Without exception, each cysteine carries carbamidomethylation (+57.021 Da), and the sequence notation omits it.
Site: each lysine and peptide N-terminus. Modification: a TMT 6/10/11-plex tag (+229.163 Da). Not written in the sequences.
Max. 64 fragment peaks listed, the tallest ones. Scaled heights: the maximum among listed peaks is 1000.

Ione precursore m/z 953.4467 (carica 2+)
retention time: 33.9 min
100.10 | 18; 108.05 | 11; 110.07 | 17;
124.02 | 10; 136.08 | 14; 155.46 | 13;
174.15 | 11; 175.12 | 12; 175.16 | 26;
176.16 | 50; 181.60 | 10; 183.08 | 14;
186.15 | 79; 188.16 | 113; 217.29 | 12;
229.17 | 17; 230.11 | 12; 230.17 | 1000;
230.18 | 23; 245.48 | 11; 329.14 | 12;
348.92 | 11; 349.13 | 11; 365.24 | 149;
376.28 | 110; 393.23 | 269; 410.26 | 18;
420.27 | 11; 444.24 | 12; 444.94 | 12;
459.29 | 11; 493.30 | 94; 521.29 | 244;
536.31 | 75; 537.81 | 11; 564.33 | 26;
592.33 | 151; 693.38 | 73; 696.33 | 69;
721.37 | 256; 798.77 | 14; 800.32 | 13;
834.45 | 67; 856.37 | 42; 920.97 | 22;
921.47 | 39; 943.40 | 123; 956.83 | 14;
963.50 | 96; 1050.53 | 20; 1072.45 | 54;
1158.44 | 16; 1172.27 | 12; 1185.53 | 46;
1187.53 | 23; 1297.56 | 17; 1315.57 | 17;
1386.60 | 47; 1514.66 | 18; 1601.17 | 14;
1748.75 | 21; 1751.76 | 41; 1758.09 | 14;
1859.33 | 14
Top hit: YQAELESCCCK - 99%
Molecular formula: C73[13C]8H130N18[15N]2O26S3; Calculated monoisotopic mass: 1904.8836 Da; Bonds covered: 10 of 10; Measured neutral mass: 1904.879 Da; Residues the ladder does not order: none
Matched peaks:
136.08 imm(Y)
230.17 cleaved tag
329.14 QAE internal
365.24 a1
376.28 y1
393.23 b1
493.30 a2
521.29 b2
536.31 y2
564.33 a3
592.33 b3
693.38 a4
696.33 y3
721.37 b4
834.45 b5
856.37 y4
943.40 y5
963.50 b6
1050.53 b7
1072.45 y6
1185.53 y7

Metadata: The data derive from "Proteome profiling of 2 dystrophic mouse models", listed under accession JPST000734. Taxonomy: Mus musculus. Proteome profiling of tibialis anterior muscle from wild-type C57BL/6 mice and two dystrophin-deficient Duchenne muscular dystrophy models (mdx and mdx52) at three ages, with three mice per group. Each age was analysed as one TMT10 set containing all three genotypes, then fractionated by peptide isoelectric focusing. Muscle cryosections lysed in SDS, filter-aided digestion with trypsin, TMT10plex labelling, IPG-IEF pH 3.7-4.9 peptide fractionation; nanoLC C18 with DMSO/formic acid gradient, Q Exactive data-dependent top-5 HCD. Sample details: strain: C57BL/6 background; material: tibialis anterior muscle; health: mixed: healthy and Duchenne muscular dystrophy models; multiplexed genotypes: wild type, mdx, mdx52 (3 mice each); fraction: IEF fraction 53. The digest was prepared with trypsin. Mass spectrometer: Q Exactive. Fragmentation method: HCD.